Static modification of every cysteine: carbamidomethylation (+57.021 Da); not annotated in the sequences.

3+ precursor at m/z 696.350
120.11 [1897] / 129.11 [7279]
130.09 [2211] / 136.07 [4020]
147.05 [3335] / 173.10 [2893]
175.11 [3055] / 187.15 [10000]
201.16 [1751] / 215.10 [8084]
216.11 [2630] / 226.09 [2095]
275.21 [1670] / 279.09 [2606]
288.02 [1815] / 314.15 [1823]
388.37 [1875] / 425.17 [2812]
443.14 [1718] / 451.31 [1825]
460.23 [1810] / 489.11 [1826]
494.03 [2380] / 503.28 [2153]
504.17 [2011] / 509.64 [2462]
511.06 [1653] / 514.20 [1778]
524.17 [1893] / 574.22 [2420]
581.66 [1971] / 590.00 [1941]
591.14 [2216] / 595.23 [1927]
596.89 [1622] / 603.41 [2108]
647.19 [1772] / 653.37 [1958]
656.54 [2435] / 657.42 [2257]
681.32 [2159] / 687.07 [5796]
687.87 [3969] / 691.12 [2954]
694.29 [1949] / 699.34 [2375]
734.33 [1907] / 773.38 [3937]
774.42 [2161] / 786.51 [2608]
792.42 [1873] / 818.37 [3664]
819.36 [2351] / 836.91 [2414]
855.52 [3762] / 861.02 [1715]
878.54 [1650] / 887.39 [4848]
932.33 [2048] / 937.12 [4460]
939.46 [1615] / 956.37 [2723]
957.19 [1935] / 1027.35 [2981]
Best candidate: TLVTTSSQNQATSDEVHLR (high)
PTMs: none; Formula: C85H143N27O34; Explained intensity: 41%; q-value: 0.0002; Neutral mass: 2086.028 Da; Order taken from the database: T1-L2, S13-D14
Fragment ions:
- 187.15: a2
- 215.10: b2
- 887.39: y16^2
- 937.12: y17^2
- 773.38: b15-18^2
- 855.52: y7
- 818.37: b8
- 175.11: y1
- 425.17: y3
- 956.37: y8
- 786.51: y14^2
- 836.91: y15^2
- 699.34: y12^2
- 819.36: b8 13C
- 603.41: b6
- 932.33: b9
- 653.37: y5
- 524.17: y4
- 314.15: b3
- 288.02: y2
- 514.20: y9^2

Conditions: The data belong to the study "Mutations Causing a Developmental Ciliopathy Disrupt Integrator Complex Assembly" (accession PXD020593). Organisms in this study: Drosophila melanogaster and Homo sapiens. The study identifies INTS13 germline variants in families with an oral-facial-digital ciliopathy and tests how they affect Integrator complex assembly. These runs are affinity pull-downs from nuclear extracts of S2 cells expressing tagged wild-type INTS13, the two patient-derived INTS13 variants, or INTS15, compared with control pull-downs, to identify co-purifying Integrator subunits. Nuclear extracts, anti-FLAG agarose immunoprecipitation, S-Trap digestion with trypsin; nanoLC-MS/MS on C18 PepMap column, Orbitrap Fusion, positive mode top-speed DDA with ion-trap CID MS/MS, label free. Digestion: trypsin. What were the spectra measured on? Orbitrap Fusion. Expect fragment mass errors of up to 0.5 m/z.